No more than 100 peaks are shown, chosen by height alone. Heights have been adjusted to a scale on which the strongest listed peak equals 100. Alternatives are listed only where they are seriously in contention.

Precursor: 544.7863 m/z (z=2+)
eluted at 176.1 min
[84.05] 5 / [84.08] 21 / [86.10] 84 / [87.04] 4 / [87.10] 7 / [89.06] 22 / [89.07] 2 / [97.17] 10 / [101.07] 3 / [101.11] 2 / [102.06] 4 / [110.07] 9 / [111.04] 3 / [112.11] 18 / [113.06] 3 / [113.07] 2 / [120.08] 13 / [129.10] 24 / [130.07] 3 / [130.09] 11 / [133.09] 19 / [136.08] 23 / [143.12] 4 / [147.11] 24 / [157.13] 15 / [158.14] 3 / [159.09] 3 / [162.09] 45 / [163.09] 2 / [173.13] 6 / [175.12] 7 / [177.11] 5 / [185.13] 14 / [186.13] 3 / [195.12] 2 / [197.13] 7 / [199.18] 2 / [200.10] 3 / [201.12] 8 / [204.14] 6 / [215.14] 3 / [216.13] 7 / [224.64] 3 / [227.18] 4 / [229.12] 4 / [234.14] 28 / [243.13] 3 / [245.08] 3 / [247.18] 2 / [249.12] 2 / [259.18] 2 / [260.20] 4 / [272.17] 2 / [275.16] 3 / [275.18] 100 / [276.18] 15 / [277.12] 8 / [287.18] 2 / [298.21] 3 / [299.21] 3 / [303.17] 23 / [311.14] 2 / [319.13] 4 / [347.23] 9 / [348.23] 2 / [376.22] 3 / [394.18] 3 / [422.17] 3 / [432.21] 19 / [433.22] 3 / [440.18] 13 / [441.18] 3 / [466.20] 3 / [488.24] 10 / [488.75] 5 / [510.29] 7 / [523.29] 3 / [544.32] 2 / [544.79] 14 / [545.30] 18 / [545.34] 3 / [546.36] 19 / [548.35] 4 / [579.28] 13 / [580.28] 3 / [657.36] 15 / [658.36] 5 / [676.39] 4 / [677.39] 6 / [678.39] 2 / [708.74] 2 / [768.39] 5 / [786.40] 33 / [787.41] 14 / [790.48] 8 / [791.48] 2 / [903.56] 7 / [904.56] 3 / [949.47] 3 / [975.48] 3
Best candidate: [+26.0157]-LYEFYLSK
Chance of being right: 85%
PTMs: an acetaldehyde adduct on the N-terminus
Monoisotopic mass: 1087.5590 Da
Mass error: -0.9 ppm
Share of listed intensity explained: 63%
Bonds covered: 7 of 7
Observed mass: 1087.558 Da
Peak labels: 84.05 immonium E-H2O, 84.08 immonium K-NH3, 86.10 immonium L/I, 87.10 immonium L/I 13C, 101.11 immonium K, 102.06 immonium E, 112.11 a1+, 120.08 immonium F, 129.10 y1-H2O+, 130.09 y1-NH3+, 136.08 immonium Y, 147.11 y1+, 173.13 internal LS-CO, 201.12 internal LS, 216.13 y2-H2O+, 234.14 y2+, 249.12 internal EF-CO, 275.18 a2+, 276.18 a2+ 13C, 277.12 internal EF, 303.17 b2+, 311.14 internal FY, 347.23 y3+, 348.23 y3+ 13C, 422.17 internal YEF-H2O, 432.21 b3+, 433.22 b3+ 13C, 440.18 internal YEF, 441.18 internal YEF 13C, 510.29 y4+, 544.79 precursor++, 579.28 b4+, 580.28 b4+ 13C, 657.36 y5+, 658.36 y5+ 13C, 768.39 y6-H2O+, 786.40 y6+, 787.41 y6+ 13C, 949.47 y7+

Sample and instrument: The biological source of the sample is Drosophila melanogaster. Sample conditions: strain: S2R+; material: cells; genotype: control knockdown (lacZ dsRNA). Enzymatic digestion was performed using trypsin. Measured on Q Exactive Plus (HCD).